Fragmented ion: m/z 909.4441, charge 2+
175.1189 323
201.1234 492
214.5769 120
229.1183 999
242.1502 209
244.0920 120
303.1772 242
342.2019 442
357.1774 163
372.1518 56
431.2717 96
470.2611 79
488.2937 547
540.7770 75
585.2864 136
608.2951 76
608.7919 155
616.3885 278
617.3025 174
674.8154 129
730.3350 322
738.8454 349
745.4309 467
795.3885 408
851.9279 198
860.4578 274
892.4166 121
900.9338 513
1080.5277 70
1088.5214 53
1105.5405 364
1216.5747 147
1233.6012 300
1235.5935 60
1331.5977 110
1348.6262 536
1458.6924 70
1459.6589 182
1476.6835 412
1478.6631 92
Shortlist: {"DLIQDQNMDEKGKQR": "near certain, 99%"}
PTMs: none
Formula: C73H124N24O28S
Monoisotopic mass: 1816.8738 Da
Precursor error: -0.1 ppm
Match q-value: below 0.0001
Protein match: Pinin (Pnn, O35691)
Position in protein: 126-140
Organism: Mus musculus
Precursor neutral mass: 1816.874 Da
Residues the ladder does not order: N7-M8
Peak identities: 175.1189 (y(1)); 303.1772 (y(2)); 431.2717 (y(3)); 488.2937 (y(4)); 616.3885 (y(5)); 745.4309 (y(6)); 860.4578 (y(7)); 1105.5405 (y(9)); 1233.6012 (y(10)); 617.3025 (y(10)++); 1348.6262 (y(11)); 674.8154 (y(11)++); 1476.6835 (y(12)); 738.8454 (y(12)++); 795.3885 (y(13)++); 851.9279 (y(14)++); 229.1183 (b(2)); 342.2019 (b(3)); 470.2611 (b(4)); 585.2864 (b(5)); 1088.5214 (y(9)-NH3); 1216.5747 (y(10)-NH3); 608.2951 (y(10)-H2O++); 608.7919 (y(10)-NH3++); 1331.5977 (y(11)-NH3); 1459.6589 (y(12)-NH3); 730.3350 (y(12)-NH3++); 201.1234 (a(2)); 900.9338 (precursor-NH3++); 242.1502 (int. IQ); 244.0920 (int. QD); 357.1774 (int. IQD); 372.1518 (int. QDQ)

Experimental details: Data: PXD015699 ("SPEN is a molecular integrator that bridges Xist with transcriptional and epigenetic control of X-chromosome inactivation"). The sample was obtained from Mus musculus. Conditions of this sample: material: nuclear extract; extract: GFP-trap immunoprecipitate. The digestion used trypsin. The measurements used Q Exactive HF-X as the mass spectrometer and HCD for fragmentation.